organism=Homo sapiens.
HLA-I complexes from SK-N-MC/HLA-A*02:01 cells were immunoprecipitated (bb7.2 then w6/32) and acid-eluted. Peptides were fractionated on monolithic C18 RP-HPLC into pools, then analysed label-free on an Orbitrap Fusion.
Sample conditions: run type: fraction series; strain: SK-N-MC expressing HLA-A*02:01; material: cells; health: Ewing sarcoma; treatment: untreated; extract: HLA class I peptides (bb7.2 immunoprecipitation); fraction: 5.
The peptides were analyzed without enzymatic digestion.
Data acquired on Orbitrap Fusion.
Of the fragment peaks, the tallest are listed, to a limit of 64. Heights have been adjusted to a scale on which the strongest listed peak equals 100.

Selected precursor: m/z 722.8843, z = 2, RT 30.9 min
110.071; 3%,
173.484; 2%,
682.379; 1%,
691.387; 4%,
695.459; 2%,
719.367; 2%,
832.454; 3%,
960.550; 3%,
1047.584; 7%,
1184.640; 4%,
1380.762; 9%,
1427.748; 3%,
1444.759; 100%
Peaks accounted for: 719.367 is y6, 832.454 is y7 +L, 960.550 is y8 +K, 1047.584 is y9 +S, 1184.640 is y10 +H, 1444.759 is precursor, 110.071 is Imm-H
Top candidate: M(ox)LHSKLSQLRES (90%)
Elemental formula: C60H105N19O20S; Calculated mass: 1443.7504 Da; Error: +2.5 ppm; Share of listed intensity explained: 85%; Bond coverage: 5 of 11; Protein: Cytoskeleton-associated protein 5 (CKAP5, Q14008); Protein's organism: Homo sapiens